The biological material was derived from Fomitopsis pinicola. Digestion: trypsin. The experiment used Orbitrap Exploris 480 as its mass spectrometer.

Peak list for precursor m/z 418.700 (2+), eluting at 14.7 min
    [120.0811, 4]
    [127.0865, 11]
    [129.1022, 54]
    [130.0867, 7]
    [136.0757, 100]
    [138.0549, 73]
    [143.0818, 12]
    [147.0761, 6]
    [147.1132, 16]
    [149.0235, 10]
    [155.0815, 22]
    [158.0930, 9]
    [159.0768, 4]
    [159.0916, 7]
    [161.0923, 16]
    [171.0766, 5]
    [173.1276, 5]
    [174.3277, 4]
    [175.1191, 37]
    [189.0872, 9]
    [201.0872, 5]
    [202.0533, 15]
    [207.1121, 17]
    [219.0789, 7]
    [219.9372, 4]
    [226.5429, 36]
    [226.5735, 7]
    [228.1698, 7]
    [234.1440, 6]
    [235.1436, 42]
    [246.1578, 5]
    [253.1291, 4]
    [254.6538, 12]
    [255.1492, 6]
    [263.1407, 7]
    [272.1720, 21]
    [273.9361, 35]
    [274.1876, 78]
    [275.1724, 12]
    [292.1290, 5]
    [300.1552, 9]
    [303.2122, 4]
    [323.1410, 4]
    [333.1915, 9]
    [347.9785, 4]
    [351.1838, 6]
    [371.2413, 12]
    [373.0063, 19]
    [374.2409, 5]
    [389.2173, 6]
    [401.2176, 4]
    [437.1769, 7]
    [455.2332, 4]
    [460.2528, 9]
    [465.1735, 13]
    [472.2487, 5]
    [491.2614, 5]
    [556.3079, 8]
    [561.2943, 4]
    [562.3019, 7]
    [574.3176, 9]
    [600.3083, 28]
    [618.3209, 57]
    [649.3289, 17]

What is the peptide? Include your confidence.
AM[+15.9949]GTADVR
Estimated probability: 99%

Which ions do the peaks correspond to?
b2-CH4SO: 155.0815
y1-NH3: 158.0930
y1: 175.1191
b2: 219.0789
y2: 274.1876
y3: 389.2173
y4: 460.2528
y5: 561.2943
y6-H2O: 600.3083
y6: 618.3209

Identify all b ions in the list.
b2.

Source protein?
60S ribosomal protein L31 (FOMPIDRAFT_128519, S8DUV8, Fomitopsis schrenkii), residues 58 to 65.

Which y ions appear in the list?
y1, y2, y3, y4, y5 and y6.